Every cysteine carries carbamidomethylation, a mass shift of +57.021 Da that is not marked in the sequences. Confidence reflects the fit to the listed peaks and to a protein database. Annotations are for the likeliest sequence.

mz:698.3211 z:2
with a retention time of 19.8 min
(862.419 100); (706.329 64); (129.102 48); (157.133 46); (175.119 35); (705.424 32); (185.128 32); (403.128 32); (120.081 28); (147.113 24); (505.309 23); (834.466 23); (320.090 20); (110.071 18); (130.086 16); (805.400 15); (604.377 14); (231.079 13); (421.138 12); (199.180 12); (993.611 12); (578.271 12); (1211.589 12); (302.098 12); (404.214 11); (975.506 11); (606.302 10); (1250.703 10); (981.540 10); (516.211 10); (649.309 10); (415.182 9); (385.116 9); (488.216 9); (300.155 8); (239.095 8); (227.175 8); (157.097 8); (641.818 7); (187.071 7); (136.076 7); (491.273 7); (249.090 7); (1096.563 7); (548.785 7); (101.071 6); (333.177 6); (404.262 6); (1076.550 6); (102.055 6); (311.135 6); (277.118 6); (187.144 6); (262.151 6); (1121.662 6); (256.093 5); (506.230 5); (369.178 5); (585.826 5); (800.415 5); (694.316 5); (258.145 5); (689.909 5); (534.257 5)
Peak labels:
175.119 y_1 +R
262.151 y_2 +S
578.271 y_5 +GQM
649.309 y_6 +A
706.329 y_7 +G
805.400 y_8 +V
862.419 y_9 +G
975.506 y_10 +I
1076.550 y_11 +T
320.090 b_3 +GDM(ox)
421.138 b_4 +T
256.093 b_3-CH4SO
403.128 b_4-H2O
516.211 b_5-H2O
101.071 imm. Q
Best hit: GDM(ox)TIGVGAGQMSR
How sure: 0.99
Formula: C54H94N18O21S2 | Error: -0.4 ppm | Bond coverage: 9 of 13 | Organism: Aliivibrio salmonicida | Order not fixed by the main ion series: G1-M3, G10-M12
Likely also present: ILLTRPAVEAGEK, 2+, precursor 698.91. Ions: y_1 147.113, b_2 227.175, y_3 333.177, y_4 404.214, y_8 800.415, b_9 993.611, b_11 1121.662, b_12 1250.703

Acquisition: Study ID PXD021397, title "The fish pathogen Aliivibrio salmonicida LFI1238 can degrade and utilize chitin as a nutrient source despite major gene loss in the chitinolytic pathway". The specimen is from Aliivibrio salmonicida LFI1238. Cultures in minimal medium with 1% beta-chitin harvested at mid-exponential phase; supernatant, pellet and chitin-bound fractions; BugBuster lysis, TCA precipitation, short SDS-gel cleanup, in-gel trypsin digestion, C18 ZipTip; label-free LC-MS/MS on Q Exactive. Digestion: trypsin. Note that the data were acquired on Q Exactive with HCD fragmentation.